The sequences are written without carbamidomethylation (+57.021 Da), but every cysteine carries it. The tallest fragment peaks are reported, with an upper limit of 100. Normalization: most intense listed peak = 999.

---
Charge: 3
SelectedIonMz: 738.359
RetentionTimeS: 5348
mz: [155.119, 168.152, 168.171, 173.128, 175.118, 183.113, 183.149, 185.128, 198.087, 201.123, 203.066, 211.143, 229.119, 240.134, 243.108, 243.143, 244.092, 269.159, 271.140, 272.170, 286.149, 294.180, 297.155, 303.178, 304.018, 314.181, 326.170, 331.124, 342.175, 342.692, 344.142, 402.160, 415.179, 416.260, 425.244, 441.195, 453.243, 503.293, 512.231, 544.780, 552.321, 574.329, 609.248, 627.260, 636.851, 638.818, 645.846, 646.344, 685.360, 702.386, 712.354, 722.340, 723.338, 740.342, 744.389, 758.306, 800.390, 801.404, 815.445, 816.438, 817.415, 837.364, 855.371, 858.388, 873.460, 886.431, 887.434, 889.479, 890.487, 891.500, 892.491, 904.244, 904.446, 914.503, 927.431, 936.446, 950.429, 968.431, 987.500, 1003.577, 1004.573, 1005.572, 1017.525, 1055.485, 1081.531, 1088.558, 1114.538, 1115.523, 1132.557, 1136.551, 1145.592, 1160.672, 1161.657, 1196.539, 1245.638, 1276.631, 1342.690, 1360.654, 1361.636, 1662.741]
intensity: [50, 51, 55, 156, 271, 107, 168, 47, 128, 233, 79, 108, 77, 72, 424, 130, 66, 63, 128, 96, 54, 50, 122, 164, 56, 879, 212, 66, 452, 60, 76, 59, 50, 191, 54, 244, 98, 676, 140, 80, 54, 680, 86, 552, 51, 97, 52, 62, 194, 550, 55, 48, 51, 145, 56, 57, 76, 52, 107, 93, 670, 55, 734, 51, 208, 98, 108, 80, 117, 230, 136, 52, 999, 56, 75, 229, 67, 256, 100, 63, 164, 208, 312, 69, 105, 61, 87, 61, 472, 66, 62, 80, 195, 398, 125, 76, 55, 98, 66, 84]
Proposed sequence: AGGGVPLDDADIDLSDQASLQR (confidence 99%)
Modified residues: none
Molecular formula: C91H149N27O37
Calculated monoisotopic mass: 2212.0608 Da
Intensity explained: 68%
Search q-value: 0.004
Protein match: Cytochrome c1 (JAZ07_02855, A0A9E4U4S7)
Position in protein: 20-41
Precursor neutral mass: 2212.055 Da
Specificity: one end was not made by the enzyme
Order not fixed by the main ion series: A1-G4, P6-A10
Fragment assignments: y8 904.446; a5 314.181; y5 574.329; y4 503.293; y7 817.415; int. PLDDAD 627.260; y6 702.386; y10 1132.557; b5 342.175; b4 243.108; b13 1196.539; y9 1017.525; y1 175.118; b11 968.431; int. PLDD 441.195; int. LS 201.123; y17^2+ 936.446; int. PLD 326.170; y6-NH3 685.360; y3 416.260; int. PL-CO 183.149; y2 303.178; int. LS-CO 173.128; int. PLDDA 512.231; y4-H2O^2+ 243.143; int. GGGV 271.140; y11 1245.638; y8-H2O M+1 887.434; int. PL 211.143; int. LS-H2O 183.113; y8-H2O 886.431; y12 1360.654; y10-H2O 1114.538; int. SD 203.066; int. LD 229.119; y7-NH3 800.390; int. LDD 344.142; b11-H2O 950.429; int. DQ 244.092; int. SDQ 331.124; y10-NH3 1115.523; y6-H2O^2+ 342.692; int. SDQA 402.160; y2-NH3 286.149; int. LDDA 415.179

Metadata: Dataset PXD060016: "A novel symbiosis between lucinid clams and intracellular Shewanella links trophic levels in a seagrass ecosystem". Metaproteomic study of gill tissue from the lucinid clam Loripes orbiculatus collected in intertidal seagrass meadows at two sites, characterising the sulfur-oxidizing symbiont and a novel intracellular Shewanella symbiont. Twenty specimens (10 per site) were analysed. The proteins had been digested by trypsin. Fragment spectra were generated by HCD and measured on Q Exactive HF.